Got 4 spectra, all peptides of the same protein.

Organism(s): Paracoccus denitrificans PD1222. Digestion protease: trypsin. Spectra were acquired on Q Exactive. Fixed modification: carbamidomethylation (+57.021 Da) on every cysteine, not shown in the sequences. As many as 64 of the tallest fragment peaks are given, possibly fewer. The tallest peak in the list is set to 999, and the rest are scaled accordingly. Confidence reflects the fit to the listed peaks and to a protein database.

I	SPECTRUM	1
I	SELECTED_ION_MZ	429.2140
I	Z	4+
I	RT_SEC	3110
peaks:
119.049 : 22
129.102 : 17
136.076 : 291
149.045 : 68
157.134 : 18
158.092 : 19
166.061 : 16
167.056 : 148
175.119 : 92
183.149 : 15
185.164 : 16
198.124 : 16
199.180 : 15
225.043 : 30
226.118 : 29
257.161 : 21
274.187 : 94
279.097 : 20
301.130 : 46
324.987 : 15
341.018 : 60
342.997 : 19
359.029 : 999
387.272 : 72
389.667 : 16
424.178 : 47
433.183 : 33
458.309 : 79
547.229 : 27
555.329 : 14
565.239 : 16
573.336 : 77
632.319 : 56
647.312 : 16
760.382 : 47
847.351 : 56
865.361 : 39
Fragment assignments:
- 175.119: y1
- 274.187: y2
- 387.272: y3
- 458.309: y4
- 573.336: y5
- 301.130: b2
- 389.667: b7^2+
- 865.361: b8
- 433.183: b8^2+
- 158.092: y1-NH3
- 257.161: y2-NH3
- 555.329: y5-H2O
- 847.351: b8-H2O
- 424.178: b8-H2O^2+
- 565.239: PHGDAS internal
- 136.076: imm Y
Sequences that fit:
#1 YHPHGDASIYDALVR (confidence 99%)

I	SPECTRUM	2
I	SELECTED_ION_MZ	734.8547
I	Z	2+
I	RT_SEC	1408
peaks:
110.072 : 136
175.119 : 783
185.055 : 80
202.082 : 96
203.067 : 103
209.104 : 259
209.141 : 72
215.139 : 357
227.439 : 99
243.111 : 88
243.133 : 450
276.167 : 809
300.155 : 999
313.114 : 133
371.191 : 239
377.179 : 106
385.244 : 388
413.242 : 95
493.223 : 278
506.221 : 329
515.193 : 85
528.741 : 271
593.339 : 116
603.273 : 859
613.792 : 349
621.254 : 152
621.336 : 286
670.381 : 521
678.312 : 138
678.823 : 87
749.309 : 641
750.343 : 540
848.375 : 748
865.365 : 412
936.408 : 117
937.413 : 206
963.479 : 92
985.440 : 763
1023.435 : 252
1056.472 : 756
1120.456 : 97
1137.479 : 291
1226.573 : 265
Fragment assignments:
- 175.119: y1
- 377.179: y3
- 506.221: y4
- 621.254: y5
- 749.309: y6
- 848.375: y7
- 985.440: y8
- 493.223: y8^2+
- 1056.472: y9
- 528.741: y9^2+
- 1226.573: y11
- 613.792: y11^2+
- 678.312: y12^2+
- 243.133: b2
- 300.155: b3
- 413.242: b4
- 621.336: b6
- 963.479: b9
- 215.139: a2
- 385.244: a4
- 593.339: a6
- 209.104: AH internal
- 371.191: EGIA internal
- 110.072: imm H
Sequences that fit:
#1 IEGIAHVQDESDR (confidence 99%)
Probably co-isolated: DSQNSADFPDDTR (2+, m/z 734.30): b2 203.067, y2 276.167, y5 603.273, y6 750.343, y7 865.365, y8 936.408, y9 1023.435, y10 1137.479

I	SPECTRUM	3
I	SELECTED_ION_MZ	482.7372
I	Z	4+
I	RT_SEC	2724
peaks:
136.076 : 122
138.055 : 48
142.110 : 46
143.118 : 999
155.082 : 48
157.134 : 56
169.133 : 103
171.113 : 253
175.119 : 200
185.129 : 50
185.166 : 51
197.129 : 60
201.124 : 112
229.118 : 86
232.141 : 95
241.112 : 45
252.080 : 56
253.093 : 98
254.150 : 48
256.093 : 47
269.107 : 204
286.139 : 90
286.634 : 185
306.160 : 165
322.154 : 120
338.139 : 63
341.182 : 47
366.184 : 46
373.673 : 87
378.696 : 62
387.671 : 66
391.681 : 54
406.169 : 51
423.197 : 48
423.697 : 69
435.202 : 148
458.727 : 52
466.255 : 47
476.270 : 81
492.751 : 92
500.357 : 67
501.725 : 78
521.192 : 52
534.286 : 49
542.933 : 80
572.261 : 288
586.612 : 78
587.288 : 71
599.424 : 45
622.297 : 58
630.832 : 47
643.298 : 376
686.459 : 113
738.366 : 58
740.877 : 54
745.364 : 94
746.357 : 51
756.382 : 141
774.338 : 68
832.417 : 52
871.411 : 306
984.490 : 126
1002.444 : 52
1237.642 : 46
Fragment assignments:
- 175.119: y1
- 306.160: y2
- 435.202: y3
- 572.261: y4
- 286.634: y4^2+
- 643.298: y5
- 322.154: y5^2+
- 756.382: y6
- 378.696: y6^2+
- 871.411: y7
- 984.490: y8
- 492.751: y8^2+
- 1237.642: y11
- 745.364: y13^2+
- 542.933: y14^3+
- 586.612: y15^3+
- 171.113: b2
- 738.366: y6-H2O
- 143.118: a2
- 155.082: GP internal
- 157.134: IA-CO internal
- 169.133: PV-CO internal
- 185.129: IA internal
- 197.129: PV internal
- 201.124: ID-CO internal
- 229.118: ID internal
- 241.112: MH-CO internal
- 253.093: HD internal
- 254.150: GPV internal
- 269.107: MH internal
- 406.169: MHH internal
- 521.192: MHHD internal
Sequences that fit:
#1 AVMHHDGPVIDIAHEMR (confidence 99%)

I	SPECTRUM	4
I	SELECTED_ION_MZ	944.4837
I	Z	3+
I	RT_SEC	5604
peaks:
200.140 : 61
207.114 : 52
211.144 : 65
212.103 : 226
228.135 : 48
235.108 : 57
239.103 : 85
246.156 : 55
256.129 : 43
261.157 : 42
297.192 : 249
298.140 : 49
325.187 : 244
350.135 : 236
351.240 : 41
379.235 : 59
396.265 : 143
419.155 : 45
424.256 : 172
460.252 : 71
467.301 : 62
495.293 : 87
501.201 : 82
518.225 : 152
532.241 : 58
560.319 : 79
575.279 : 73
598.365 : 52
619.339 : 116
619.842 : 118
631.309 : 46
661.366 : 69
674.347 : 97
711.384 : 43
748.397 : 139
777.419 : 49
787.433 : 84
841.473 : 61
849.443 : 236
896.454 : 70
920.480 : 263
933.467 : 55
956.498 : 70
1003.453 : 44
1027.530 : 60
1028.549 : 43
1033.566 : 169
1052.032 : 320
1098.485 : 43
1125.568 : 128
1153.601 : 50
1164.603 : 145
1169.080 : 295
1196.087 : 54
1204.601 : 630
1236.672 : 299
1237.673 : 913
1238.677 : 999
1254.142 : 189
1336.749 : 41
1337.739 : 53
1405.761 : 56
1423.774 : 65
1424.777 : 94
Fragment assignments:
- 560.319: y5
- 661.366: y6
- 748.397: y7
- 849.443: y8
- 920.480: y9
- 1033.566: y10
- 1164.603: y11
- 1405.761: y13
- 896.454: y16^2+
- 1052.032: y19^2+
- 1125.568: y20^2+
- 1169.080: y21^2+
- 1204.601: y22^2+
- 1254.142: y23^2+
- 212.103: b3
- 325.187: b4
- 424.256: b5
- 495.293: b6
- 956.498: b18^2+
- 1196.087: y22-NH3^2+
- 711.384: b8-H2O
- 297.192: a4
- 467.301: a6
- 207.114: SF-CO internal
- 211.144: PL internal
- 235.108: SF internal
Sequences that fit:
#1 GGPLVASFPVDRDDQIMLATSTGQSIR (confidence 99%)

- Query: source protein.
  DNA gyrase subunit A (gyrA, A1B8T7).

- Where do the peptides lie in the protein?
  AVMHHDGPVIDIAHEMR (20-36), YHPHGDASIYDALVR (95-109), IEGIAHVQDESDR (303-315), GGPLVASFPVDRDDQIMLATSTGQSIR (844-870).

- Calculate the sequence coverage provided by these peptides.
  Of 913 residues, they cover 72 (8%).